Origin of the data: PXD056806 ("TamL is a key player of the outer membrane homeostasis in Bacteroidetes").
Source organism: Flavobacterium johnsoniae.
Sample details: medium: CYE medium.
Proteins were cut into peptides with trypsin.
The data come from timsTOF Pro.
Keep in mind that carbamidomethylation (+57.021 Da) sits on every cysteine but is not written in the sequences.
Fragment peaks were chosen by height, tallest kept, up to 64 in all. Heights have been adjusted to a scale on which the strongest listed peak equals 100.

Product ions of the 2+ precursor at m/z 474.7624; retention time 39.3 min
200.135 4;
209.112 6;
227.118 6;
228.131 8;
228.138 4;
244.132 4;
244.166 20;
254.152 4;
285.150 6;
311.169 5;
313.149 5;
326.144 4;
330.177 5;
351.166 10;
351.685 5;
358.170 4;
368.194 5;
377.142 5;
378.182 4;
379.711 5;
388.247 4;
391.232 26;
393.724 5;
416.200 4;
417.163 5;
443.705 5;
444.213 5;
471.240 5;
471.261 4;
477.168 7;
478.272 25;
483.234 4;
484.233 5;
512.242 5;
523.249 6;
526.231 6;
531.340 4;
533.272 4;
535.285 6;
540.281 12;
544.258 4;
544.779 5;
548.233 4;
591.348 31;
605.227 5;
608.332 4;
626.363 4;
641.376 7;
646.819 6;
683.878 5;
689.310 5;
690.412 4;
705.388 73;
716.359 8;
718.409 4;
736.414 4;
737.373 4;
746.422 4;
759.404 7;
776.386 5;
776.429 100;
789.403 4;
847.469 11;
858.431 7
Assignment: TAANISFPK, 0.99
Formula: C43H69N11O13
Mass error: +2.8 ppm
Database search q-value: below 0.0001
Protein: Lipoprotein (SAMN05444388_105153, A0A1M5NWZ3)
Stretches of unproven order: P8-K9
Assigned peaks: 244.13 b3; 244.17 y2; 330.18 a4; 358.17 b4; 379.71 y7-H2O++; 391.23 y3; 471.26 b5; 478.27 y4; 540.28 b6-H2O; 591.35 y5; 705.39 y6; 759.40 y7-NH3; 776.43 y7; 847.47 y8